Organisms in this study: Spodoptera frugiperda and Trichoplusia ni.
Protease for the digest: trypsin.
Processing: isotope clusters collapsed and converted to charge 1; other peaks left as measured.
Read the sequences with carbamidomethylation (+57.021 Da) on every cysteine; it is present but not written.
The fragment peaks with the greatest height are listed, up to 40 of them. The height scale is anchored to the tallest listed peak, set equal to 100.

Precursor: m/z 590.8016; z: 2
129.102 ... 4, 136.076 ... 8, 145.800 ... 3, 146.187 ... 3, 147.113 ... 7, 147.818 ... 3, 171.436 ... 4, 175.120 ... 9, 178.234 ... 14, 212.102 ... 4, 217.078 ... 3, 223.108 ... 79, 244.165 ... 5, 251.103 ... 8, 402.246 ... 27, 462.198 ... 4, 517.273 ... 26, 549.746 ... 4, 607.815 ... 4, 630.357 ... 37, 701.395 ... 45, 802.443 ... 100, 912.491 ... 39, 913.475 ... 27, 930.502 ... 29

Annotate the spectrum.
802.443 is y7 | 223.108 is a2 | 701.395 is y6 | 912.491 is y8-H2O | 630.357 is y5 | 930.502 is y8 | 913.475 is y8-NH3 | 402.246 is y3 | 517.273 is y4 | 175.120 is y1 | 136.076 is imm(Y) | 251.103 is b2 | 462.198 is b4-H2O

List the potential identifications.
#1 SYQTALDVQR, probability 0.99

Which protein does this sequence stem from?
Protein Spindly (LOC118282287, A0A9R0DL84, Spodoptera frugiperda), residues 54 to 63 (not unique: other genes encoding it, 2).

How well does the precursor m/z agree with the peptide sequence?
A theoretical m/z of 590.8015 puts the error at +0.2 ppm.

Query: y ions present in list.
y1, y3, y4, y5, y6, y7 and y8.

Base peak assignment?
m/z 802.443 = y7; the last 7 residues (TALDVQR), charge 1+.